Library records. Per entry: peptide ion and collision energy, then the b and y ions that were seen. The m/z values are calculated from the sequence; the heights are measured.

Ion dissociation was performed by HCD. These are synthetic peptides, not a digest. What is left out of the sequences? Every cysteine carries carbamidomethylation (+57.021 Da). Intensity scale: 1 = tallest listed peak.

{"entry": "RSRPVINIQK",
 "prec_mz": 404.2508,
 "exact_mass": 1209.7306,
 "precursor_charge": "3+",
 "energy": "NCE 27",
 "mz": [147.11, 200.62, 275.17, 298.68, 355.23, 400.24, 406.26, 412.25, 468.79, 502.30, 532.82, 615.38, 811.50, 823.49, 936.57],
 "rel_int": [0.27, 0.05, 0.04, 0.02, 0.05, 0.02, 0.02, 1.00, 0.75, 0.02, 0.89, 0.02, 0.01, 0.01, 0.01],
 "annotation": ["y(1)", "b(3)^2", "y(2)", "b(5)^2", "b(6)^2", "b(3)", "y(7)^2", "b(7)^2", "b(8)^2", "y(4)", "b(9)^2", "y(5)", "y(7)", "b(7)", "b(8)"]}

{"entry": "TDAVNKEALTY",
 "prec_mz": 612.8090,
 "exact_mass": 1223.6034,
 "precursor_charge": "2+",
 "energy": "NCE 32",
 "mz": [182.08, 217.08, 283.13, 288.12, 379.69, 387.19, 396.21, 415.21, 471.75, 501.23, 522.27, 596.29, 629.33, 724.39, 758.37, 829.41, 838.43, 937.50, 942.49, 1008.54, 1043.54],
 "rel_int": [0.90, 0.98, 1.00, 0.86, 0.03, 0.13, 0.02, 0.06, 0.03, 0.09, 0.06, 0.02, 0.07, 0.09, 0.17, 0.53, 0.26, 0.10, 0.39, 0.14, 0.03],
 "annotation": ["y(1)", "b(2)", "y(2)", "b(3)", "b(7)^2", "b(4)", "y(3)", "b(8)^2", "b(9)^2", "b(5)", "b(10)^2", "y(5)", "b(6)", "y(6)", "b(7)", "b(8)", "y(7)", "y(8)", "b(9)", "y(9)", "b(10)"]}

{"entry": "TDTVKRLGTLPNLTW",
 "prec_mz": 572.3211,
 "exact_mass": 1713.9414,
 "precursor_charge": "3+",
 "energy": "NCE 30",
 "mz": [205.10, 217.08, 306.14, 318.13, 417.20, 486.78, 543.32, 591.85, 648.87, 649.88, 701.39, 705.41, 755.93, 814.48, 972.55, 1085.63, 1296.73],
 "rel_int": [1.00, 0.11, 0.42, 0.10, 0.02, 0.01, 0.16, 0.07, 0.99, 0.12, 0.02, 0.38, 0.23, 0.02, 0.01, 0.14, 0.02],
 "annotation": ["y(1)", "b(2)", "y(2)", "b(3)", "b(4)", "b(9)^2", "b(10)^2", "b(11)^2", "b(12)^2", "y(11)^2", "b(6)", "b(13)^2", "b(14)^2", "b(7)", "b(9)", "b(10)", "b(12)"]}

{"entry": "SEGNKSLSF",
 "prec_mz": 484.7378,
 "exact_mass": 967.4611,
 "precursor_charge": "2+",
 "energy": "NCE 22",
 "mz": [166.09, 217.08, 253.12, 274.10, 358.68, 366.20, 376.70, 388.15, 402.20, 441.22, 453.23, 516.24, 581.33, 603.27, 695.37, 716.36, 752.39, 803.39, 881.44],
 "rel_int": [0.70, 0.85, 0.69, 0.06, 0.02, 0.02, 0.01, 0.04, 0.11, 0.05, 0.03, 0.04, 0.05, 0.05, 0.06, 0.40, 1.00, 0.39, 0.01],
 "annotation": ["y(1)", "b(2)", "y(2)", "b(3)", "b(7)^2", "y(3)", "y(7)^2", "b(4)", "b(8)^2", "y(8)^2", "y(4)", "b(5)", "y(5)", "b(6)", "y(6)", "b(7)", "y(7)", "b(8)", "y(8)"]}

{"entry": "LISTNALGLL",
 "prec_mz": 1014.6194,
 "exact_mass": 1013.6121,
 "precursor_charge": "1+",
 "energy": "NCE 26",
 "mz": [227.18, 302.21, 314.21, 415.29, 486.33, 529.30, 600.34, 701.42, 713.42, 770.44, 788.45, 883.52, 901.54],
 "rel_int": [0.05, 0.02, 0.03, 0.05, 0.04, 0.10, 1.00, 0.06, 0.42, 0.72, 0.12, 0.52, 0.02],
 "annotation": ["b(2)", "y(3)", "b(3)", "y(4)", "y(5)", "b(5)", "b(6)", "y(7)", "b(7)", "b(8)", "y(8)", "b(9)", "y(9)"]}